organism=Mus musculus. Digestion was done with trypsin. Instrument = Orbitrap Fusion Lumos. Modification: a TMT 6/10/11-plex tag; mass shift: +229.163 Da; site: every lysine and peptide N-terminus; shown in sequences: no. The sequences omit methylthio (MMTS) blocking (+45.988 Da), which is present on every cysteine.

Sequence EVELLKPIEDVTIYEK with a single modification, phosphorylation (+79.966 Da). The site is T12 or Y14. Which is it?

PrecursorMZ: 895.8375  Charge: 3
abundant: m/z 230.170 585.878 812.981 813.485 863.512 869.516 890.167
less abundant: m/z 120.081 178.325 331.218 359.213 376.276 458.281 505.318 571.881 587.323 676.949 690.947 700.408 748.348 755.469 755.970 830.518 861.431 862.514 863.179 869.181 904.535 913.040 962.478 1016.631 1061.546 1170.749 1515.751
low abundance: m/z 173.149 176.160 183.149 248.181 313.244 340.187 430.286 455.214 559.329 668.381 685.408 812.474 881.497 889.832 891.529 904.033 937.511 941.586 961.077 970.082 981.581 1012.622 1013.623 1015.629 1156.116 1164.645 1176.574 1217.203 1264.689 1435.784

Putting the modification on Y14 matches y3 at 748.348, y4 at 861.431 and b12 2+ at 913.040; putting it on T12 does not. The location is Y14: EVELLKPIEDVTIY(ph)EK.

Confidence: firm
Annotation:
230.17: tag ion
813.49: b5
585.88: b6 2+
812.98: b10 2+
890.17: p-NH3 3+
376.28: y1
700.41: b4
587.32: b3
359.21: b1
748.35: y3
962.48: y5
1061.55: y6
862.51: b11 2+
913.04: b12 2+
458.28: b2
755.97: b9 2+ 13C
505.32: y2
1515.75: y10
861.43: y4
755.47: b9 2+
1170.75: b6
904.54: b12-H2O 2+ 13C
690.95: b8 2+
863.18: p-H3PO4 3+
331.22: a1
904.03: b12-H2O 2+
1176.57: y7
889.83: p-H2O 3+
455.21: internal PIED
559.33: a3
961.08: b13-NH3 2+
430.29: a2
340.19: internal PIE